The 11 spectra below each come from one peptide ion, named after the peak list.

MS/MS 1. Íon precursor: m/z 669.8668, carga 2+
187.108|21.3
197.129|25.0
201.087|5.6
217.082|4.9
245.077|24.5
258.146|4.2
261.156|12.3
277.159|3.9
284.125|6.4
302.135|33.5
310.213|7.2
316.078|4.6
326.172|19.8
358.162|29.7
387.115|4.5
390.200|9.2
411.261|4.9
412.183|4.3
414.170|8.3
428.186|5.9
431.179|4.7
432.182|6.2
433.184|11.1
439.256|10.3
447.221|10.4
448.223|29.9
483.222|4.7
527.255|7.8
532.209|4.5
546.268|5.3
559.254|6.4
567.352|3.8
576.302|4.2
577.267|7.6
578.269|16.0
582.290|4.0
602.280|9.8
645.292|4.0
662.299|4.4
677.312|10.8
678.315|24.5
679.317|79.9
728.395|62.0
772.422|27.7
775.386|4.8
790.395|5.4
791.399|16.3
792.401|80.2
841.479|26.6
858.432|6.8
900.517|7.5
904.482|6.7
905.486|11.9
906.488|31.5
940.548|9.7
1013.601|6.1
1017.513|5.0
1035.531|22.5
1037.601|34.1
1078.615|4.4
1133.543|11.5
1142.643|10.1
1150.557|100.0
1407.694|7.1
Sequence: EATPVLPANEAVK - 90%
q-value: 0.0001
Identified fragments: y7 728.395, y8 841.479, y9 940.548, y10 1037.601, b2 201.087, b3 302.135, b3-H2O 284.125

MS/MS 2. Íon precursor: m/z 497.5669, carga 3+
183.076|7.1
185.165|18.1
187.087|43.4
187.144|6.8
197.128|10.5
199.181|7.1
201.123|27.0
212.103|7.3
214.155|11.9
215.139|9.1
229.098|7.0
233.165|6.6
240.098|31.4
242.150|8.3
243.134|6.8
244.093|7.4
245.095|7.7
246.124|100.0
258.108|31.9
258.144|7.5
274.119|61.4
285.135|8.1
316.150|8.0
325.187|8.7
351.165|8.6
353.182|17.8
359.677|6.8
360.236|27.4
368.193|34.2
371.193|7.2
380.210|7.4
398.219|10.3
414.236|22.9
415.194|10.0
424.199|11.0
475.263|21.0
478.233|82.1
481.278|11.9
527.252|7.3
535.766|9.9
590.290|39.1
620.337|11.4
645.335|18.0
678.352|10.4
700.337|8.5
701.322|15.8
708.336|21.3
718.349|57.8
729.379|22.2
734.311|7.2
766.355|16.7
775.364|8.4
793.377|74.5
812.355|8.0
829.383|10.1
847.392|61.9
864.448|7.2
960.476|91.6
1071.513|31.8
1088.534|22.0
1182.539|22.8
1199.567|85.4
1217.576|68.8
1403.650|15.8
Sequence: SWEQLEQDDGRK - 99%
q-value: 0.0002
Identified fragments: y3 360.236, y4 475.263, y5 590.290, y6 718.349, y6^2 359.677, y7 847.392, y7^2 424.199, y8 960.476, y9 1088.534, y10 1217.576, y11 1403.650, b2 274.119, y6-H2O 700.337, y6-NH3 701.322, y6-NH3^2 351.165, y7-H2O 829.383, y7-H2O^2 415.194, y9-NH3 1071.513, y9-H2O^2 535.766, y10-H2O 1199.567, a2 246.124, int(QL-CO) 214.155, int(LE-CO) 215.139, int(EQ-H2O) 240.098, int(QL) 242.150, int(LE) 243.134, int(QD) 244.093, int(EQ) 258.108, int(EQL-H2O) 353.182, int(EQL) 371.193

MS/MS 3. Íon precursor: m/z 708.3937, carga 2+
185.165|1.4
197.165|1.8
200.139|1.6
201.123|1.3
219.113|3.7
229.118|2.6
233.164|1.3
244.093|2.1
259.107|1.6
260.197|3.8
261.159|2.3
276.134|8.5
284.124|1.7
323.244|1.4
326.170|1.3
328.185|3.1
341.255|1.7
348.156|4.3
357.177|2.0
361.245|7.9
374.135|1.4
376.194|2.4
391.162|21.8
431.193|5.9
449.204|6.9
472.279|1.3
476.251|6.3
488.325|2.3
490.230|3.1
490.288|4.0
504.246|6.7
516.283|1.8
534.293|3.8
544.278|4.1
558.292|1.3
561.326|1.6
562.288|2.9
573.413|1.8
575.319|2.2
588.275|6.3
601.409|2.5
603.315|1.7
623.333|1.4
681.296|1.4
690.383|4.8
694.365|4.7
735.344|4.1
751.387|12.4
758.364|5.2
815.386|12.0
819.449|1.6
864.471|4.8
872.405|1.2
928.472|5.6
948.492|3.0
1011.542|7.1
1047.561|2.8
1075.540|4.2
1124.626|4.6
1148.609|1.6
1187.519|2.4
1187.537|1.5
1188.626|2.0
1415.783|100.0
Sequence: KVIFIGPPGNAM[+15.9949]R - 90%
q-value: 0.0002
Identified fragments: y7 758.364, y8 815.386, y9 928.472, y10 1075.540, y11 1188.626, b3 341.255, b4 488.325, b5 601.409, y7-CH4SO 694.365, y8-CH4SO 751.387, y9-CH4SO 864.471, y10-CH4SO 1011.542, y11-CH4SO 1124.626, b3-H2O 323.244, a5 573.413, precursor 1415.783

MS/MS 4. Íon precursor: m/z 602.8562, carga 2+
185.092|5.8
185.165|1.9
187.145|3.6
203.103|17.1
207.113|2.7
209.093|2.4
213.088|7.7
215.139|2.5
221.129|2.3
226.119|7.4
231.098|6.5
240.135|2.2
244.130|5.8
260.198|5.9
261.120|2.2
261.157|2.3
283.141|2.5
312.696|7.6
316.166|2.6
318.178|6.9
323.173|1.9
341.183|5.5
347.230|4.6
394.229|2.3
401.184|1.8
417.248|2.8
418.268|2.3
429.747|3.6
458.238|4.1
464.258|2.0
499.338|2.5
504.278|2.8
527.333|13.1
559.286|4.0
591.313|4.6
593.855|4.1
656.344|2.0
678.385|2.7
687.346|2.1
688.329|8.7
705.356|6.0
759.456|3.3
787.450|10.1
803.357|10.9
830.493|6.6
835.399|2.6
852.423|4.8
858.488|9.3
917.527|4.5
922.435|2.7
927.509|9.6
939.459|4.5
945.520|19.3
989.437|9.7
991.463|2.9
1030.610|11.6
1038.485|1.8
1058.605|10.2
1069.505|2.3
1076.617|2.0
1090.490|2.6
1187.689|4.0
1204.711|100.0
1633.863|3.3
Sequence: RVASLPYASLK - 99%
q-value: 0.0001
Identified fragments: y2 260.198, y3 347.230, y4 418.268, y6 678.385, b5 527.333, b6^2 312.696, b7 787.450, b7^2 394.229, b8 858.488, b8^2 429.747, b9 945.520, b10 1058.605, b9-H2O 927.509, b9-H2O^2 464.258, a5 499.338, a7 759.456, a8 830.493, a9 917.527, a10 1030.610, precursor-H2O^2 593.855, precursor 1204.711

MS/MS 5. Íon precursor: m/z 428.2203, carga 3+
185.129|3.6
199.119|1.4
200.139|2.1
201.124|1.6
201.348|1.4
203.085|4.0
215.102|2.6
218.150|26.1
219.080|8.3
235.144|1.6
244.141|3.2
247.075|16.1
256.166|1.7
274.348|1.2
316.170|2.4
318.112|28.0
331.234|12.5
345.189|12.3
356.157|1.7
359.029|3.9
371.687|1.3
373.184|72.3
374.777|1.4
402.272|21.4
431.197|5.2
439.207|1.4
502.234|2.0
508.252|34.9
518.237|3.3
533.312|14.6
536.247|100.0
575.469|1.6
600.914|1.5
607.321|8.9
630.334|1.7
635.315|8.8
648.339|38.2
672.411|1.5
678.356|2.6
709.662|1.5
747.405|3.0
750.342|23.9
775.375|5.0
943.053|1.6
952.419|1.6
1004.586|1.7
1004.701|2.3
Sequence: RSEYVDMAIAK - 99%
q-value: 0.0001
Identified fragments: y2 218.150, y3 331.234, y4 402.272, y5 533.312, y6 648.339, y7 747.405, b2 244.141, b3 373.184, b4 536.247, b5 635.315, b6 750.342, b8 952.419, y2-H2O 200.139, y2-NH3 201.124, y6-H2O 630.334, b3-NH3 356.157, b4-H2O 518.237, a3 345.189, a4 508.252, a5 607.321, int(AI) 185.129, int(MA) 203.085, int(VD) 215.102, int(DM-CO) 219.080, int(DM) 247.075, int(AIA) 256.166, int(MAI) 316.170, int(DMA) 318.112, int(DMAI) 431.197

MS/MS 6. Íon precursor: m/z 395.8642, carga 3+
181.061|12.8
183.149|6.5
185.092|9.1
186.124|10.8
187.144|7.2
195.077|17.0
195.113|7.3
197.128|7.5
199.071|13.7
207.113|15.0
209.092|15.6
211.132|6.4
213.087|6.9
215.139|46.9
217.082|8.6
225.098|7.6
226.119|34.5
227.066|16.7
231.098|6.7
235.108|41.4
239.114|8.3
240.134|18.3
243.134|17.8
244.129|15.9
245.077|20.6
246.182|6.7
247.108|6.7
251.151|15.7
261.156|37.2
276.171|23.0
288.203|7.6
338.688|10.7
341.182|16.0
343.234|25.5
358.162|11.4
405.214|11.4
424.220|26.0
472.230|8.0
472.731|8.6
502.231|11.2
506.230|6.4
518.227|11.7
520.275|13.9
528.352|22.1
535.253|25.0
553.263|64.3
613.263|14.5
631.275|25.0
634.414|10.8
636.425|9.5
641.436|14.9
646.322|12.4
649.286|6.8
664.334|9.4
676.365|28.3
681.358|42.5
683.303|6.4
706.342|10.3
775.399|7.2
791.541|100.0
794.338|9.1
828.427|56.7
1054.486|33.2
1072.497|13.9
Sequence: LEDFKEYNK - 99%
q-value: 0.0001
Identified fragments: y2 261.156, y3 424.220, y4 553.263, y5 681.358, y5^2 341.182, y6 828.427, y7^2 472.230, y8 1072.497, b2 243.134, b3 358.162, y2-NH3 244.129, y4-H2O 535.253, y5-NH3 664.334, y8-H2O 1054.486, a2 215.139, int(FKE) 405.214, y7^2 M+1 472.731

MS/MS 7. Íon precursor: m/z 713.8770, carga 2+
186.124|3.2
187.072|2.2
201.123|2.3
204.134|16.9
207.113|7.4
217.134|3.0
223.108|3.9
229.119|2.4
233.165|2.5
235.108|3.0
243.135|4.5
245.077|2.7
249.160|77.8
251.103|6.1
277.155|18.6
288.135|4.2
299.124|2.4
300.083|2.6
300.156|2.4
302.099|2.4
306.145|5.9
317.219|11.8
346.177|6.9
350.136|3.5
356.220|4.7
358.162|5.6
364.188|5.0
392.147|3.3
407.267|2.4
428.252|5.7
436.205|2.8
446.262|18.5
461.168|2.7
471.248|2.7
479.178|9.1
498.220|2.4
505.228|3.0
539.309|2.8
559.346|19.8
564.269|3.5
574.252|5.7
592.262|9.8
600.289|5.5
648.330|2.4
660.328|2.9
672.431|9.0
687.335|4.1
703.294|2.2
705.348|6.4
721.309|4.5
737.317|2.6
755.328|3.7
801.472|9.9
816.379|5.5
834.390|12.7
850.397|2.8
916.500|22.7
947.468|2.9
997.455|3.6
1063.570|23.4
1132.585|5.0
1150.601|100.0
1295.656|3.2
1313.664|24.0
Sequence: IYSFDEIIEIGK - 99%
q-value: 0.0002
Identified fragments: y2 204.134, y3 317.219, y4 446.262, y5 559.346, y6 672.431, y7 801.472, y8 916.500, y9 1063.570, y10 1150.601, y11 1313.664, b2 277.155, b3 364.188, b6 755.328, y2-H2O 186.124, y4-H2O 428.252, y10-H2O 1132.585, y11-H2O 1295.656, y11-H2O^2 648.330, b3-H2O 346.177, b6-H2O 737.317, b7-H2O 850.397, a2 249.160, int(SF-CO) 207.113, int(YS-CO) 223.108, int(SF) 235.108, int(EI) 243.135, int(DE) 245.077, int(YS) 251.103, int(EIG) 300.156, int(SFD) 350.136, int(EII) 356.220, int(DEI) 358.162, int(FDE) 392.147, int(DEII) 471.248, int(SFDE) 479.178, int(FDEI) 505.228

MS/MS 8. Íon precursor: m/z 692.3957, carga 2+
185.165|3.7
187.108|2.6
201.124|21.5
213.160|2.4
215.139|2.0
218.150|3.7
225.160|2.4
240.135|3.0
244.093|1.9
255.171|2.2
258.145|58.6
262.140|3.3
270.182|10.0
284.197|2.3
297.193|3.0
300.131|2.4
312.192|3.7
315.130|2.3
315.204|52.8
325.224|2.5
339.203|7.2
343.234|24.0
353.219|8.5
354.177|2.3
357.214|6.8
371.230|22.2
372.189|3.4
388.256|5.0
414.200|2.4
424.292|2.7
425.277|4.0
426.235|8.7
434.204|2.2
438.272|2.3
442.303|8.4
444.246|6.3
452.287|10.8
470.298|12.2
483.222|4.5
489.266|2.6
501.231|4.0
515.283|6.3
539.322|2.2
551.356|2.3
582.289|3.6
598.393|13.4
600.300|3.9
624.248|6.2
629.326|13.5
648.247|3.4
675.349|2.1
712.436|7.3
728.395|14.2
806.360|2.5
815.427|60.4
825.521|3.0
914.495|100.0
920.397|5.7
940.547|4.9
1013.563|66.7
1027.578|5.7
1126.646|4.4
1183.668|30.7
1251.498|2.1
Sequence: SLGLVVSVNAEPAK - 99%
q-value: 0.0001
Identified fragments: y2 218.150, y3 315.204, y4 444.246, y5 515.283, y6 629.326, y7 728.395, y8 815.427, y9 914.495, y10 1013.563, y11 1126.646, y12 1183.668, b2 201.124, b3 258.145, b4 371.230, b5 470.298, b10 940.547, y3-H2O 297.193, y4-H2O 426.235, b3-H2O 240.135, b4-H2O 353.219, b5-H2O 452.287, b6-H2O 551.356, a4 343.234, a5 442.303, int(LV-CO) 185.165, int(VS) 187.108, int(LV) 213.160, int(GLV) 270.182, int(LGL) 284.197, int(NAE) 315.130, int(SVNA) 372.189, int(VNAE) 414.200

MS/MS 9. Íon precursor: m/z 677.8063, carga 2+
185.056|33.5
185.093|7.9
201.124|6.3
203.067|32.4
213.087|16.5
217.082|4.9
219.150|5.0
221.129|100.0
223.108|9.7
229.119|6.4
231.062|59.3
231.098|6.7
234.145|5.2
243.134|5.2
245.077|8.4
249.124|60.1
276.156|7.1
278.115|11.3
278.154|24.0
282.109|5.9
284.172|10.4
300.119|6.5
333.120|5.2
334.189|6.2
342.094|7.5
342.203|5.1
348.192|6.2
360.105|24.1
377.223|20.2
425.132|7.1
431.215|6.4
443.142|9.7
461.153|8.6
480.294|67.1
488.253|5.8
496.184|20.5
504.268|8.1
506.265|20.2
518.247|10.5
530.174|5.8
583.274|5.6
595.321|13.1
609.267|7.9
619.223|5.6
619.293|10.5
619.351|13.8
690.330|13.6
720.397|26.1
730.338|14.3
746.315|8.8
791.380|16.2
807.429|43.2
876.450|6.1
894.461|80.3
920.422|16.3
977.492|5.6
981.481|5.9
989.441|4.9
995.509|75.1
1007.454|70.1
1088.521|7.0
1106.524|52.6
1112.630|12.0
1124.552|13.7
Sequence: DDETSSTLEVMK - 99%
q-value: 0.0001
Identified fragments: y2 278.154, y3 377.223, y4 506.265, y5 619.351, y6 720.397, y7 807.429, y8 894.461, y9 995.509, y10 1124.552, b2 231.062, b3 360.105, b4 461.153, y4-H2O 488.253, y8-H2O 876.450, y9-H2O 977.492, b3-H2O 342.094, b4-H2O 443.142, b5-H2O 530.174, a2 203.067, int(EV-CO) 201.124, int(ET-H2O) 213.087, int(DE-CO) 217.082, int(EV) 229.119, int(ET) 231.098, int(LE) 243.134, int(DE) 245.077, int(LEV) 342.203, int(STLE) 431.215

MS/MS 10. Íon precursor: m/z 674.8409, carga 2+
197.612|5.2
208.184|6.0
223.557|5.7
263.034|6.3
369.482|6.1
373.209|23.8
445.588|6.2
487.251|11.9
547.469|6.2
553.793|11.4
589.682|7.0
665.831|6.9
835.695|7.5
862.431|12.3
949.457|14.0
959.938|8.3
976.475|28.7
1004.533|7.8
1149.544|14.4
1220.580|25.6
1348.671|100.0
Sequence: KAEAEAYVNPEK - 90%
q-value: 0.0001
Identified fragments: y3 373.209, y4 487.251, y8 949.457, y10 1149.544, y11 1220.580, b8 862.431, b9 976.475, precursor-H2O^2 665.831, precursor 1348.671

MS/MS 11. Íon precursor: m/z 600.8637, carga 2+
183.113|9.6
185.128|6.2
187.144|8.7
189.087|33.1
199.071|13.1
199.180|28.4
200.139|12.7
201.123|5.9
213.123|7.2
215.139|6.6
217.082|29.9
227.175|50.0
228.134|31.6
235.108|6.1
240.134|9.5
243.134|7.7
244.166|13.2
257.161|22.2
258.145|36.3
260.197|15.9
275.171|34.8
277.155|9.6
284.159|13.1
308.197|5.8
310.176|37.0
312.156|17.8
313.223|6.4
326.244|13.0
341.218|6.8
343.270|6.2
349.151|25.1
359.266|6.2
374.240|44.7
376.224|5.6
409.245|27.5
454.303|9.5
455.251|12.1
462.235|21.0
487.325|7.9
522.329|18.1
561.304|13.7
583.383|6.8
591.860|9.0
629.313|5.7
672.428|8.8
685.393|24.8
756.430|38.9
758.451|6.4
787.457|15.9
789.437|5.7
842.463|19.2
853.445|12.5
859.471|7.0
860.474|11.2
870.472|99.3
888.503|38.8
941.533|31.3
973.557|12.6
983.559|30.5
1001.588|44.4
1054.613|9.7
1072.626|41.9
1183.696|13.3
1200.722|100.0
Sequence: KALTDALEVIK - 99%
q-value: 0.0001
Identified fragments: y2 260.197, y3 359.266, y6 672.428, y7 787.457, y8 888.503, y9 1001.588, y10 1072.626, b2 200.139, b3 313.223, b8 842.463, b9 941.533, b10 1054.613, y5-H2O 583.383, b2-NH3 183.113, precursor-H2O^2 591.860, precursor 1200.722

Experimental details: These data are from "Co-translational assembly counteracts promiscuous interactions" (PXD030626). Sample organism: Saccharomyces cerevisiae. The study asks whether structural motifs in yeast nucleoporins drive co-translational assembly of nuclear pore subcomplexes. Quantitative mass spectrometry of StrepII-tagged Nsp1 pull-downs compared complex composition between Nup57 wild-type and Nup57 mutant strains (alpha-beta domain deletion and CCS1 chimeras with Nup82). Protease: trypsin. Instrument used: Orbitrap Fusion Lumos. These are deconvoluted peaks, so an ion of higher charge, the precursor included, can appear at its 1+ m/z.